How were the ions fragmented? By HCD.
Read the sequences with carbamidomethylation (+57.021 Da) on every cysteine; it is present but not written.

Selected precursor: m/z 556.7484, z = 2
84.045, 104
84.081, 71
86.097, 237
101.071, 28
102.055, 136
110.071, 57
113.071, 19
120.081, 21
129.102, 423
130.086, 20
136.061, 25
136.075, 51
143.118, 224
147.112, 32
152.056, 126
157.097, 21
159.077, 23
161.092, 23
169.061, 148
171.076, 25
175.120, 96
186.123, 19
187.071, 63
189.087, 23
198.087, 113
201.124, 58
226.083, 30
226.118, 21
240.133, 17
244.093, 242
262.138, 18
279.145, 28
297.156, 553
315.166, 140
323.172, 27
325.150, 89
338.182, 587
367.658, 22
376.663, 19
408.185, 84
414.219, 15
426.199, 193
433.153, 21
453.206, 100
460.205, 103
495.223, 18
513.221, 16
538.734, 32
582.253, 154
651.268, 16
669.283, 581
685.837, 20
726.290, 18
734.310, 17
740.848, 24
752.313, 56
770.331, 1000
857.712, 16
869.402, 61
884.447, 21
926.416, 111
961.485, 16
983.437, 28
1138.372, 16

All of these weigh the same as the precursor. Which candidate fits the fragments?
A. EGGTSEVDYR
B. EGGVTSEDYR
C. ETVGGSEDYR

B fits best. Matched b and y ions: 8 for A, 11 for B and 6 for C.

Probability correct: 99%
Peak annotations:
84.045	immonium E-H2O
102.055	a1
129.102	internal GV-CO
136.075	immonium Y
157.097	internal GV
159.077	a2
161.092	internal TS-CO
169.061	b2-H2O
171.076	internal TS-H2O
175.120	y1
187.071	b2
189.087	internal TS
201.124	internal VT
226.083	b3-H2O
244.093	b3
315.166	internal GGVT
325.150	b4-H2O
338.182	y2
376.663	y6-H2O 2+
426.199	b5-H2O
433.153	internal TSED
453.206	y3
582.253	y4
651.268	y5-H2O
669.283	y5
752.313	y6-H2O
770.331	y6
869.402	y7
926.416	y8
983.437	y9